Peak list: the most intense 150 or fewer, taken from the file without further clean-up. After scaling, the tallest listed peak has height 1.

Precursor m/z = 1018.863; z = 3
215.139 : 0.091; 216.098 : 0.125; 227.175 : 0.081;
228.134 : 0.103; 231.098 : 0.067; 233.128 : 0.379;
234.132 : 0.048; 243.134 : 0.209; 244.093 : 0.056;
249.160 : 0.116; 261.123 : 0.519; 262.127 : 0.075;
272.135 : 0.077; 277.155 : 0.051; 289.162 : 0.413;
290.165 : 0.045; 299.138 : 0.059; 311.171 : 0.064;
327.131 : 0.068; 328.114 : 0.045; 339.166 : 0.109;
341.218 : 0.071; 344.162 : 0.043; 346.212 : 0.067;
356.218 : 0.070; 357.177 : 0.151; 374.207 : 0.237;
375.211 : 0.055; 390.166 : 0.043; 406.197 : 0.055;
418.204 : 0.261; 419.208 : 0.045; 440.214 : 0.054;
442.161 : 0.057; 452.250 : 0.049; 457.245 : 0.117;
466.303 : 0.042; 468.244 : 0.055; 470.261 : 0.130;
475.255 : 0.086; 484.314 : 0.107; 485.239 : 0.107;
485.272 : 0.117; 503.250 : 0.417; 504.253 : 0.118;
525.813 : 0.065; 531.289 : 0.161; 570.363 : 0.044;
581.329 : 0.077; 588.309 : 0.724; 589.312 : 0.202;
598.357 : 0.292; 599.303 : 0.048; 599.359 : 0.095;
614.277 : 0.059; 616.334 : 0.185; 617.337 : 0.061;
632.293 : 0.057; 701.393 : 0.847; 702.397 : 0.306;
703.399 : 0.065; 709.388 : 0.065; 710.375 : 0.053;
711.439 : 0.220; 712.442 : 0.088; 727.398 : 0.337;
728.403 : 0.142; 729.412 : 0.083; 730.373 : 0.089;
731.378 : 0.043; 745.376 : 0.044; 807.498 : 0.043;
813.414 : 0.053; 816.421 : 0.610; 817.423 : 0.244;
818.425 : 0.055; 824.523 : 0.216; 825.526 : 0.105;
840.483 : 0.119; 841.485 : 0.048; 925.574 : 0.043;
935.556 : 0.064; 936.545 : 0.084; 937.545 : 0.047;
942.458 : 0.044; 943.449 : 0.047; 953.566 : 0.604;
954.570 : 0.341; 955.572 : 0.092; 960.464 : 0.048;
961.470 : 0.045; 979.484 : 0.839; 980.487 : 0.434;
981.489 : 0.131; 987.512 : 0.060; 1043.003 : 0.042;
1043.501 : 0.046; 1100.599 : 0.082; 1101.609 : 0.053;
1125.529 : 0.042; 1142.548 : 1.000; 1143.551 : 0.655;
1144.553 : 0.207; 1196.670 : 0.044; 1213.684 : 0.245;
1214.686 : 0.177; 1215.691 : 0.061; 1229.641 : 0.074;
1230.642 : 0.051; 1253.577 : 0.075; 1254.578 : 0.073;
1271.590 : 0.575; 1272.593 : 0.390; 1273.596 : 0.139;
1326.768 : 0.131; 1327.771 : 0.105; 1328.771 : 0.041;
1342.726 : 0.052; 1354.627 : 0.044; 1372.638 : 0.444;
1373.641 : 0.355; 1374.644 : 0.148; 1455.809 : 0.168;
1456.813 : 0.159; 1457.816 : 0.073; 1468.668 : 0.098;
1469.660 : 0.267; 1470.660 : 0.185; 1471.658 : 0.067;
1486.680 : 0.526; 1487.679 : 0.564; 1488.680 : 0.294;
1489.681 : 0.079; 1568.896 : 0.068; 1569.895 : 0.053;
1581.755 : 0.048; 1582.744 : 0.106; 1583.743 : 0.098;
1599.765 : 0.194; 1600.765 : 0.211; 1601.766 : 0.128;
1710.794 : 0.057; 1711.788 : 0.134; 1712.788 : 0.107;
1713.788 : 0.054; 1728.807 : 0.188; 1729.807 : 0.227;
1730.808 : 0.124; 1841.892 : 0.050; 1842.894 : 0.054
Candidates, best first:
- LIKENLLEPYIELNTEYYDLGLENR (confidence 0.99)
Mods: none | Monoisotopic mass: 3053.5597 Da | Intensity explained: 89% | Species: Acetivibrio thermocellus
Matched peaks:
ion	m/z
internal LE-CO	215.14
internal NT	216.10
b2	227.18
internal NL	228.13
internal TE	231.10
internal PY-CO	233.13
internal PY-CO isotope	234.13
internal LE	243.13
internal EN	244.09
internal YI-CO	249.16
internal PY	261.12
internal PY isotope	262.13
y2-NH3	272.14
internal YI	277.16
y2	289.16
y2 isotope	290.17
internal ENL-H2O	339.17
internal NLL	341.22
internal LLE	356.22
internal ENL	357.18
internal PYI	374.21
internal PYI isotope	375.21
internal EPY	390.17
internal YIE	406.20
y3	418.20
y3 isotope	419.21
internal YYD	442.16
b4-H2O	466.30
internal ENLL	470.26
b4	484.31
internal IKEN	485.27
internal LEPY	503.25
internal LEPY isotope	504.25
b9++	525.81
y4	531.29
a5	570.36
b5-NH3	581.33
y5	588.31
y5 isotope	589.31
b5	598.36
b5 isotope	599.36
internal PYIEL	616.33
internal PYIEL isotope	617.34
y6	701.39
y6 isotope	702.40
y6 2nd isotope	703.40
b6	711.44
b6 isotope	712.44
internal PYIELN	730.37
internal PYIELN isotope	731.38
b7-NH3	807.50
y7	816.42
y7 isotope	817.42
y7 2nd isotope	818.43
b7	824.52
b7 isotope	825.53
a8	925.57
b8-H2O	935.56
b8-NH3	936.55
b8-NH3 isotope	937.55
b8	953.57
b8 isotope	954.57
b8 2nd isotope	955.57
y8	979.48
y8 isotope	980.49
y8 2nd isotope	981.49
y17-NH3++	1043.00
y17-NH3++ isotope	1043.50
y9-NH3	1125.53
y9	1142.55
y9 isotope	1143.55
y9 2nd isotope	1144.55
b10	1213.68
b10 isotope	1214.69
b10 2nd isotope	1215.69
y10-H2O	1253.58
y10-H2O isotope	1254.58
y10	1271.59
y10 isotope	1272.59
y10 2nd isotope	1273.60
b11	1326.77
b11 isotope	1327.77
b11 2nd isotope	1328.77
y11-H2O	1354.63
y11	1372.64
y11 isotope	1373.64
y11 2nd isotope	1374.64
b12	1455.81
b12 isotope	1456.81
b12 2nd isotope	1457.82
y12-H2O	1468.67
y12-NH3	1469.66
y12-NH3 isotope	1470.66
y12-NH3 2nd isotope	1471.66
y12	1486.68
y12 isotope	1487.68
y12 2nd isotope	1488.68
y12 3rd isotope	1489.68
b13	1568.90
b13 isotope	1569.90
y13-H2O	1581.76
y13-NH3	1582.74
y13-NH3 isotope	1583.74
y13	1599.77
y13 isotope	1600.77
y13 2nd isotope	1601.77
y14-H2O	1710.79
y14-NH3	1711.79
y14-NH3 isotope	1712.79
y14-NH3 2nd isotope	1713.79
y14	1728.81
y14 isotope	1729.81
y14 2nd isotope	1730.81
y15	1841.89
y15 isotope	1842.89

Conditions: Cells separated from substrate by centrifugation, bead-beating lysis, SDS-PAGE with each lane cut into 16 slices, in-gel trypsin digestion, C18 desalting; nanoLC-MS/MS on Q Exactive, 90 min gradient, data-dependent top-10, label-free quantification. The sample: organism: SEM1b microbial consortium (Ruminiclostridium thermocellum, Coprothermobacter proteolyticus, Methanothermobacter thermautotrophicus and others); material: cells from culture; medium: spruce cellulose medium; time: 23 h. Digestion enzyme: trypsin. Recorded with HCD fragmentation (instrument: Q Exactive).